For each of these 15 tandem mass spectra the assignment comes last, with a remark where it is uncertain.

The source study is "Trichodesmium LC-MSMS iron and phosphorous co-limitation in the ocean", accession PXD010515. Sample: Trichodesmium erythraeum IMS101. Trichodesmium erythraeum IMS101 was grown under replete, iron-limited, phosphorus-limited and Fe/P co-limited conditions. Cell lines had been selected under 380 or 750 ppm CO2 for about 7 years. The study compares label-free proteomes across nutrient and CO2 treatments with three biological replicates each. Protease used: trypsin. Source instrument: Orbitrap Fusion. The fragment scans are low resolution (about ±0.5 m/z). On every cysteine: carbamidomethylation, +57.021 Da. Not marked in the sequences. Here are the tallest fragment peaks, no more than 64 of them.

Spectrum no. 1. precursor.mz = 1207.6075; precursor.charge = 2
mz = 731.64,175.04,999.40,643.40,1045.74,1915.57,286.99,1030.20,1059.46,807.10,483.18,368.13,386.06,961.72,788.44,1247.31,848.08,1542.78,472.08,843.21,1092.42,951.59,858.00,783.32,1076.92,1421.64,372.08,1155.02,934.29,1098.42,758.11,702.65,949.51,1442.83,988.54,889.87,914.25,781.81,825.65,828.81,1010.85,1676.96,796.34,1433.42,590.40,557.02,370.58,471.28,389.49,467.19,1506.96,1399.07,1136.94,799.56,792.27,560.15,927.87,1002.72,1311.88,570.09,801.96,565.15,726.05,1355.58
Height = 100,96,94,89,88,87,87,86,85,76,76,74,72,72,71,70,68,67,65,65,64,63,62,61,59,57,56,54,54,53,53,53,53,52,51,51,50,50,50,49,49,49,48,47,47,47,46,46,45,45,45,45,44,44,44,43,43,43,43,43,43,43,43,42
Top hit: TANVIASTDVSAIIFTVEDYER
Match confidence: 0.90
Explained peaks: 175.04 = y1, 467.19 = y3, 1355.58 = y11, 828.81 = y14++, 286.99 = b3, 386.06 = b4, 570.09 = b6, 1059.46 = b11, 368.13 = b4-H2O

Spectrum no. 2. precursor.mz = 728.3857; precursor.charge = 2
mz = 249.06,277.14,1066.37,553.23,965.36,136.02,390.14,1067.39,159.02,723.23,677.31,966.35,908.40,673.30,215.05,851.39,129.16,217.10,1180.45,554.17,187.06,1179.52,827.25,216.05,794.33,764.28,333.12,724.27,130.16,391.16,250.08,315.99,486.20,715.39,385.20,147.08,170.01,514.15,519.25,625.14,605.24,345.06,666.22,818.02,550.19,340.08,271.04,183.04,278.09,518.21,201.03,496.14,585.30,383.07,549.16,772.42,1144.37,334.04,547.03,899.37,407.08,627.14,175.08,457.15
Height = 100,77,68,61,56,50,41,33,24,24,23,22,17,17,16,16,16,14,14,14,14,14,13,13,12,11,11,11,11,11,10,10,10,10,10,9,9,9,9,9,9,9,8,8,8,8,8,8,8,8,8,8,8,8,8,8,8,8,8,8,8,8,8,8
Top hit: LYITGGGAGIYGWK
Match confidence: 0.99
Explained peaks: 147.08 = y1, 333.12 = y2, 553.23 = y4, 666.22 = y5, 723.23 = y6, 794.33 = y7, 851.39 = y8, 908.40 = y9, 965.36 = y10, 1066.37 = y11, 1179.52 = y12, 277.14 = b2, 605.24 = b6, 315.99 = y2-NH3, 715.39 = b8-H2O, 772.42 = b9-H2O, 249.06 = a2, 390.14 = y3 or b3, 136.02 = immonium Y, 159.02 = immonium W, 554.17 = y4 isotope, 724.27 = y6 isotope, 966.35 = y10 isotope, 1067.39 = y11 isotope

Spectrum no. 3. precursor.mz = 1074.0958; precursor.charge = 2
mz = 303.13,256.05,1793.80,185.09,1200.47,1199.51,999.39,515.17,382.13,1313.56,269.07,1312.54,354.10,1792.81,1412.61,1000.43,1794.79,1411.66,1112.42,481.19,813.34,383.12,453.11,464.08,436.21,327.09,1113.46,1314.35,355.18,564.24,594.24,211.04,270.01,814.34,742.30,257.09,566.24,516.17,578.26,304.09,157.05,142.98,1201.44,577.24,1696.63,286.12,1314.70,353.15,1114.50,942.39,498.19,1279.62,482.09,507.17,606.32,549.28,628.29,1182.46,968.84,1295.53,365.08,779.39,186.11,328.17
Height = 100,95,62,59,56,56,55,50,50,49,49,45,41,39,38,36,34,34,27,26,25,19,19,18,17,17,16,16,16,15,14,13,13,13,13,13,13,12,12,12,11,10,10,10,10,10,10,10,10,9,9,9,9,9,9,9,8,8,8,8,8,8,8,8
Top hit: LAAVPGNIVLSLGEANLPDQR
Match confidence: 0.99
Explained peaks: 303.13 = y2, 515.17 = y4, 628.29 = y5, 742.30 = y6, 813.34 = y7, 942.39 = y8, 999.39 = y9, 1112.42 = y10, 1199.51 = y11, 1312.54 = y12, 1411.66 = y13, 1792.81 = y17, 185.09 = b2, 256.05 = b3, 355.18 = b4, 286.12 = y2-NH3, 498.19 = y4-NH3, 1182.46 = y11-NH3, 1295.53 = y12-NH3, 606.32 = b7-NH3, 327.09 = a4, 481.19 = a6, 157.05 = a2 or y1-H2O, 516.17 = y4 isotope, 814.34 = y7 isotope, 1000.43 = y9 isotope, 1113.46 = y10 isotope

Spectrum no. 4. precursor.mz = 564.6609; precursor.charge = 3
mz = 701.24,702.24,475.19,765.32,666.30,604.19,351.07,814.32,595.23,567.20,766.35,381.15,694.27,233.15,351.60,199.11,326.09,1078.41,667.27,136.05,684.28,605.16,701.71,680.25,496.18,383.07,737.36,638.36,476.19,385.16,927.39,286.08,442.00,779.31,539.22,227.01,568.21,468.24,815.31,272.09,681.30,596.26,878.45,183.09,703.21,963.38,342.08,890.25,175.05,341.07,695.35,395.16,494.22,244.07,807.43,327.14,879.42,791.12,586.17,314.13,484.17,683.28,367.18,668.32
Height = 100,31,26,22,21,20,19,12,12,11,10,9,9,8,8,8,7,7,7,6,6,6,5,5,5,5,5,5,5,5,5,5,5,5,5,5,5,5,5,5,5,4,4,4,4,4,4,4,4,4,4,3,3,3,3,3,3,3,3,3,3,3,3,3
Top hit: APIDGLVVILPESVNR
Match confidence: 0.99
Explained peaks: 175.05 = y1, 475.19 = y4, 604.19 = y5, 701.24 = y6, 351.07 = y6++, 814.32 = y7, 927.39 = y8, 567.20 = b6, 666.30 = b7, 765.32 = b8, 878.45 = b9, 496.18 = b10++, 586.17 = y5-H2O, 683.28 = y6-H2O, 539.22 = a6, 476.19 = y4 isotope, 568.21 = b6 isotope, 605.16 = y5 isotope, 667.27 = b7 isotope, 766.35 = b8 isotope, 815.31 = y7 isotope

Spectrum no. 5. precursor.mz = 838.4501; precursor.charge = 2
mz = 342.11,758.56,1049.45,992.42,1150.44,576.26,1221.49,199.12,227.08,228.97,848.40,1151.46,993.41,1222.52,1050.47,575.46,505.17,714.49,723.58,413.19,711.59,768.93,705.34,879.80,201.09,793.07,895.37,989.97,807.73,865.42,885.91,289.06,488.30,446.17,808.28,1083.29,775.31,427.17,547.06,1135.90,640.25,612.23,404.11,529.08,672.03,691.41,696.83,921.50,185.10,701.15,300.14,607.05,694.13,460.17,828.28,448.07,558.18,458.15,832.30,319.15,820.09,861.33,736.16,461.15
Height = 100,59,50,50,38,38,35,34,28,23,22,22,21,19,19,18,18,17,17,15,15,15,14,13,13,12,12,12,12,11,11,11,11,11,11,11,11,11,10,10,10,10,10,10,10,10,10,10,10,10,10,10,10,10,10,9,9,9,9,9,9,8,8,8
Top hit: ILDIATGPGYVATDAAK
Match confidence: 0.99
Explained peaks: 289.06 = y3, 404.11 = y4, 505.17 = y5, 576.26 = y6, 895.37 = y9, 992.42 = y10, 1049.45 = y11, 1150.44 = y12, 1221.49 = y13, 227.08 = b2, 342.11 = b3, 201.09 = y2-NH3, 558.18 = y6-H2O, 199.12 = a2, 427.17 = a4, 993.41 = y10 isotope, 1050.47 = y11 isotope, 1151.46 = y12 isotope, 1222.52 = y13 isotope

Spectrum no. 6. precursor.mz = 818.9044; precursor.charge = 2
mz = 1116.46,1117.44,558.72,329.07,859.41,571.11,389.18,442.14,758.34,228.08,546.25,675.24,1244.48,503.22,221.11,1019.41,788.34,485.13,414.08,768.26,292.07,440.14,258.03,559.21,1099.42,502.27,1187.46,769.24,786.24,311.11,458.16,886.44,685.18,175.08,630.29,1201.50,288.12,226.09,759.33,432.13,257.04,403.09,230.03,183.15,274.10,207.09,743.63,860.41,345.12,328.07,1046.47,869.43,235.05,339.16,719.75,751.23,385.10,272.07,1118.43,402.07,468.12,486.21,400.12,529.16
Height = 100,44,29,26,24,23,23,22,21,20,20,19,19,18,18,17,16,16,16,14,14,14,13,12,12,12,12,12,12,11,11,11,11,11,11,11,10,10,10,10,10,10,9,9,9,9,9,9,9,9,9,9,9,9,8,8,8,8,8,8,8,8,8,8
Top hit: GTSFGAPCALENTLAK
Match confidence: 0.99
Explained peaks: 546.25 = y5, 675.24 = y6, 788.34 = y7, 859.41 = y8, 1019.41 = y9, 1116.46 = y10, 558.72 = y10++, 1244.48 = y12, 529.16 = y5-NH3, 1099.42 = y10-NH3, 228.08 = b3-H2O, 503.22 = b6-H2O, 432.13 = b5-H2O or y4, 1187.46 = y11 or b12-H2O, 860.41 = y8 isotope, 1117.44 = y10 isotope

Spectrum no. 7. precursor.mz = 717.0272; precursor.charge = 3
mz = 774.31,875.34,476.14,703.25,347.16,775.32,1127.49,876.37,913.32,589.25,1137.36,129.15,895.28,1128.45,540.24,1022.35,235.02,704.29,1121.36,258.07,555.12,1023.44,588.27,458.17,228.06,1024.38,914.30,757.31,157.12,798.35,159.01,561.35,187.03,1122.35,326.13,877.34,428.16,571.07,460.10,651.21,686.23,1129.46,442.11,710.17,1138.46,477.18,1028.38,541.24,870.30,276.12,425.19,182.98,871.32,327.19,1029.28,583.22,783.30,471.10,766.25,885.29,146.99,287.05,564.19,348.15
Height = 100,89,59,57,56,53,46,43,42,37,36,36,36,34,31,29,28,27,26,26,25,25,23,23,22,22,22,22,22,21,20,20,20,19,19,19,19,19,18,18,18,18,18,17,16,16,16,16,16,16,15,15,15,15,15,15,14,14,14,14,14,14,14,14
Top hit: VGTSDKPIDVDFTANIEAEK
Match confidence: 0.99
Explained peaks: 146.99 = y1, 276.12 = y2, 347.16 = y3, 476.14 = y4, 589.25 = y5, 703.25 = y6, 774.31 = y7, 875.34 = y8, 1022.35 = y9, 1137.36 = y10, 157.12 = b2, 258.07 = b3, 460.10 = b5, 588.27 = b6, 798.35 = b8, 913.32 = b9, 1127.49 = b11, 458.17 = y4-H2O, 686.23 = y6-NH3, 757.31 = y7-NH3, 442.11 = b5-H2O, 895.28 = b9-H2O, 129.15 = a2 or y1-H2O, 564.19 = b11++ or y15+++, 477.18 = y4 isotope, 704.29 = y6 isotope, 775.32 = y7 isotope, 876.37 = y8 isotope, 914.30 = b9 isotope, 1128.45 = b11 isotope, 1138.46 = y10 isotope

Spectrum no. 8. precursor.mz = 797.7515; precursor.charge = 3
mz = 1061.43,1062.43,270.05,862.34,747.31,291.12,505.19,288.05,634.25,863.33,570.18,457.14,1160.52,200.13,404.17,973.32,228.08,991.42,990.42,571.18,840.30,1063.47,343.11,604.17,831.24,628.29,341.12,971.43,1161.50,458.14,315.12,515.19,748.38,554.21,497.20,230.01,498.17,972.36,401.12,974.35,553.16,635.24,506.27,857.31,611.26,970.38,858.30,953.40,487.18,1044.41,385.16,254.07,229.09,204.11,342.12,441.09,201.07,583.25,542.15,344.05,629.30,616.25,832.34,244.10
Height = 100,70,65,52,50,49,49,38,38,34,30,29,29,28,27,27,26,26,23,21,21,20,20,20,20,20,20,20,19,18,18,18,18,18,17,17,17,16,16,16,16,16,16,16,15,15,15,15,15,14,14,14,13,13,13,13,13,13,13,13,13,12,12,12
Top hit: SSLINIDNINFVAQDLETLSGK
Match confidence: 0.99
Explained peaks: 204.11 = y2, 291.12 = y3, 404.17 = y4, 505.19 = y5, 634.25 = y6, 747.31 = y7, 862.34 = y8, 990.42 = y9, 1061.43 = y10, 1160.52 = y11, 288.05 = b3, 401.12 = b4, 515.19 = b5, 628.29 = b6, 857.31 = b8, 970.38 = b9, 1044.41 = y10-NH3, 270.05 = b3-H2O, 497.20 = b5-H2O, 611.26 = b6-NH3, 840.30 = b8-NH3, 953.40 = b9-NH3, 487.18 = y5-H2O or a5, 616.25 = b11++ or y6-H2O, 506.27 = y5 isotope, 635.24 = y6 isotope, 748.38 = y7 isotope, 863.33 = y8 isotope, 1062.43 = y10 isotope, 1161.50 = y11 isotope

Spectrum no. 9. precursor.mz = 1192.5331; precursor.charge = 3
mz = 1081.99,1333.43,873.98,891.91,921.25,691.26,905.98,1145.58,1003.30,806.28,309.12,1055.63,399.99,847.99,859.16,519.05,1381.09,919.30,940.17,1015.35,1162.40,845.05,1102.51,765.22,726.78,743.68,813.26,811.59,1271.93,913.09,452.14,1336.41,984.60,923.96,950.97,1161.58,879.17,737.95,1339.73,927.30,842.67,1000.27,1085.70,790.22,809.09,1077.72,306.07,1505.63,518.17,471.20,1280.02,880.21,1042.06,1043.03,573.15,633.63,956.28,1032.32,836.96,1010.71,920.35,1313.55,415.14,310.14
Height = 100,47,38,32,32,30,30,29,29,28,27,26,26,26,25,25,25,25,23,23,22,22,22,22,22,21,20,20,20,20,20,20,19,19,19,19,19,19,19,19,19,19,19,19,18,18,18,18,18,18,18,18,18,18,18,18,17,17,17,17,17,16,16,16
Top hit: VSDSAM[Oxidation]PAGNYATDSAAVSCTGIGEDIIDECLAAK
Match confidence: 0.60
Explained peaks: 691.26 = y6, 806.28 = y7, 919.30 = y8, 1032.32 = y9, 1333.43 = y12, 813.26 = b17++, 1015.35 = y9-NH3, 1162.40 = b12-H2O, 1081.99 = y21-NH3++ or y21-H2O++, 920.35 = y8 isotope

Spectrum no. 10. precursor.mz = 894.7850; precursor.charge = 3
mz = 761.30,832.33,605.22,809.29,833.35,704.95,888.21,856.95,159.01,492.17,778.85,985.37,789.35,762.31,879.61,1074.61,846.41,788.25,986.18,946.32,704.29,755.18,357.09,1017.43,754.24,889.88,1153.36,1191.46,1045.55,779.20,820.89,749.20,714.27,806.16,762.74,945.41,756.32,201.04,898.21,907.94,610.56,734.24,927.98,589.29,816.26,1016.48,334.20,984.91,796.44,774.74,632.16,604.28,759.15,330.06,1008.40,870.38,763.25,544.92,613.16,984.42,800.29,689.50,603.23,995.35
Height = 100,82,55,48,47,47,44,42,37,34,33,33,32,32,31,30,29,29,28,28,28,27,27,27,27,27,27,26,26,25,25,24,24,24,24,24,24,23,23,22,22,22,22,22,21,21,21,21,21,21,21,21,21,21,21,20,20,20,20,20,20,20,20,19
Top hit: IFWNEVEKYQEAEAIAGVISNGSK
Match confidence: 0.90
Explained peaks: 492.17 = y5, 605.22 = y6, 704.29 = y7, 761.30 = y8, 832.33 = y9, 945.41 = y10, 1016.48 = y11, 632.16 = y18+++, 856.95 = y23+++, 789.35 = b6, 1191.46 = b9-H2O, 159.01 = immonium W, 762.31 = y8 isotope, 833.35 = y9 isotope

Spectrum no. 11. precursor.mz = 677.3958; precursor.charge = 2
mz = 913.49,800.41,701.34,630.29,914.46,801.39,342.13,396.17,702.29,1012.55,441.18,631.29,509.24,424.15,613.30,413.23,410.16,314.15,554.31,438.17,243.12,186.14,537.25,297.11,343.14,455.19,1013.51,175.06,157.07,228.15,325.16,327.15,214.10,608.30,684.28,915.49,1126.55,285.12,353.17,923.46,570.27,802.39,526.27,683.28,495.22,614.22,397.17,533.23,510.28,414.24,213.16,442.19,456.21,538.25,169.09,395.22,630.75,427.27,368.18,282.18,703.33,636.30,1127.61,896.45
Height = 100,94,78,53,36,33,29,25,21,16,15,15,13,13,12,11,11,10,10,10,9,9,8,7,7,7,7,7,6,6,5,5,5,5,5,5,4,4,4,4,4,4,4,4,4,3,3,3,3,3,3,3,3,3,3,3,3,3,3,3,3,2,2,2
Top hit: VGANVLVAPGTSIR
Match confidence: 0.99
Explained peaks: 175.06 = y1, 533.23 = y5, 630.29 = y6, 701.34 = y7, 800.41 = y8, 913.49 = y9, 1012.55 = y10, 1126.55 = y11, 228.15 = b3, 342.13 = b4, 441.18 = b5, 554.31 = b6, 613.30 = y6-NH3, 683.28 = y7-H2O, 684.28 = y7-NH3, 896.45 = y9-NH3, 325.16 = b4-NH3, 424.15 = b5-NH3, 537.25 = b6-NH3, 636.30 = b7-NH3, 314.15 = a4, 413.23 = a5, 526.27 = a6, 442.19 = b5 isotope, 538.25 = b6-NH3 isotope, 614.22 = y6-NH3 isotope, 702.29 = y7 isotope, 801.39 = y8 isotope, 914.46 = y9 isotope, 1013.51 = y10 isotope, 1127.61 = y11 isotope

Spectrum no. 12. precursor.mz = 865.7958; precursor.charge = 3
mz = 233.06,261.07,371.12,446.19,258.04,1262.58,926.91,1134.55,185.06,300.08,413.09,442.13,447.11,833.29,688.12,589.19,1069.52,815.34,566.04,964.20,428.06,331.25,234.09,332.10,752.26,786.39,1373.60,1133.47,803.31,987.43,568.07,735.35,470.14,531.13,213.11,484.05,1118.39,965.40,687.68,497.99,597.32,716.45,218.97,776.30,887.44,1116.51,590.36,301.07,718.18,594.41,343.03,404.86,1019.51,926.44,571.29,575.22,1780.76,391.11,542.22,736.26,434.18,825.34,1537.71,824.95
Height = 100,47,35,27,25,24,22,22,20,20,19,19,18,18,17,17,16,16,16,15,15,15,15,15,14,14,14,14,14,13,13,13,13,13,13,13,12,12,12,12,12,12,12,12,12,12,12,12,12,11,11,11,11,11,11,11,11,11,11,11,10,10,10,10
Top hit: FILADAIADQFQEGLVEKFEALK
Match confidence: 0.90
Explained peaks: 331.25 = y3, 735.35 = y6, 1262.58 = y11, 1537.71 = y13, 833.29 = y14++, 1780.76 = y15, 926.91 = y16++, 261.07 = b2, 815.34 = b8, 442.13 = y4-H2O, 589.19 = y5-H2O, 1116.51 = y10-NH3, 542.22 = b5-H2O, 233.06 = a2, 594.41 = b11-H2O++ or y15+++, 1133.47 = y10 or b20++

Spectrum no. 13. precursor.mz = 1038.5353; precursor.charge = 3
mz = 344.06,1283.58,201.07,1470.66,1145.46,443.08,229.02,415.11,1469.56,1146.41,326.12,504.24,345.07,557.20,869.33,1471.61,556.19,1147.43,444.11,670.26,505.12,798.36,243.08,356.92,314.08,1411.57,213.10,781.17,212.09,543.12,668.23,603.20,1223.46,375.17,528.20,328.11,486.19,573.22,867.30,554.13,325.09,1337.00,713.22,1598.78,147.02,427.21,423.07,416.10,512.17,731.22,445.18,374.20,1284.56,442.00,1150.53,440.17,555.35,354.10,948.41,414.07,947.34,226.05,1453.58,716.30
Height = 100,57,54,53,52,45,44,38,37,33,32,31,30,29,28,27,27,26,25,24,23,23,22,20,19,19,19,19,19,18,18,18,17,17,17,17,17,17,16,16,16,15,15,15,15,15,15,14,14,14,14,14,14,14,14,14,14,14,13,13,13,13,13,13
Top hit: DLDVLLEALENQYKPNLPTSEQVELDK
Match confidence: 0.99
Explained peaks: 147.02 = y1, 375.17 = y3, 504.24 = y4, 603.20 = y5, 731.22 = y6, 947.34 = y8, 1145.46 = y10, 573.22 = y10++, 1469.56 = y13, 1223.46 = y21++, 229.02 = b2, 344.06 = b3, 443.08 = b4, 556.19 = b5, 798.36 = b7, 869.33 = b8, 486.19 = y4-H2O, 713.22 = y6-H2O, 201.07 = a2, 415.11 = a4, 528.20 = a5, 1146.41 = y10 isotope

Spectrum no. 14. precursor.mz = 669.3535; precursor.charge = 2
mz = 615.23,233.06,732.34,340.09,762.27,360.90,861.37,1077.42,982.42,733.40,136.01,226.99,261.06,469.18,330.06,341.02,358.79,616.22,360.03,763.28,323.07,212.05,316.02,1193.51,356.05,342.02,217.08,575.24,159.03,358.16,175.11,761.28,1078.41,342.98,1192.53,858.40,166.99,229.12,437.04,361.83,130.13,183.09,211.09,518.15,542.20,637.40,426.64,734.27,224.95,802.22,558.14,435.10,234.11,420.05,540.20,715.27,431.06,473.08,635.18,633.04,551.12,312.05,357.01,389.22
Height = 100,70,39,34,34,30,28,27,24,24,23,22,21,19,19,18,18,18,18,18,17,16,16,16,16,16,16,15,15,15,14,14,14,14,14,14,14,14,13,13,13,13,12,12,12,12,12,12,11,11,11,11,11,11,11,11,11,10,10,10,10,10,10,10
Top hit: FLSEVFPELEK
Match confidence: 0.99
Explained peaks: 389.22 = y3, 518.15 = y4, 615.23 = y5, 762.27 = y6, 861.37 = y7, 1077.42 = y9, 261.06 = b2, 330.06 = b3-H2O, 558.14 = b5-H2O, 233.06 = a2, 616.22 = y5 isotope, 763.28 = y6 isotope, 1078.41 = y9 isotope

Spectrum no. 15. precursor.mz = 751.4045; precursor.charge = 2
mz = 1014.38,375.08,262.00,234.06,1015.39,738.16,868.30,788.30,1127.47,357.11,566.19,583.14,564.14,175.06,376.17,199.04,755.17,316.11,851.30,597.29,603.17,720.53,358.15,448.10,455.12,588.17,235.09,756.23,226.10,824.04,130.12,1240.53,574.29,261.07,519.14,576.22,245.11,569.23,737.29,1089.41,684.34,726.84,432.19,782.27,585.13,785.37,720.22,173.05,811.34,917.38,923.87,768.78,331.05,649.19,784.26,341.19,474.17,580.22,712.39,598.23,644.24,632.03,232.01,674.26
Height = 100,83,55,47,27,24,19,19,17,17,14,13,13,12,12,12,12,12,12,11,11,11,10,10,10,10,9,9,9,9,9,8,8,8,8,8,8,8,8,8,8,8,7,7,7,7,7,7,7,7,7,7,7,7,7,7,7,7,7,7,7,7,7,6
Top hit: NFLLPENNQTAIK
Match confidence: 0.99
Explained peaks: 331.05 = y3, 432.19 = y4, 674.26 = y6, 788.30 = y7, 917.38 = y8, 1014.38 = y9, 1127.47 = y10, 564.14 = y10++, 1240.53 = y11, 262.00 = b2, 375.08 = b3, 585.13 = b5, 245.11 = b2-NH3, 357.11 = b3-H2O, 811.34 = b7-NH3, 234.06 = a2, 376.17 = b3 isotope, 1015.39 = y9 isotope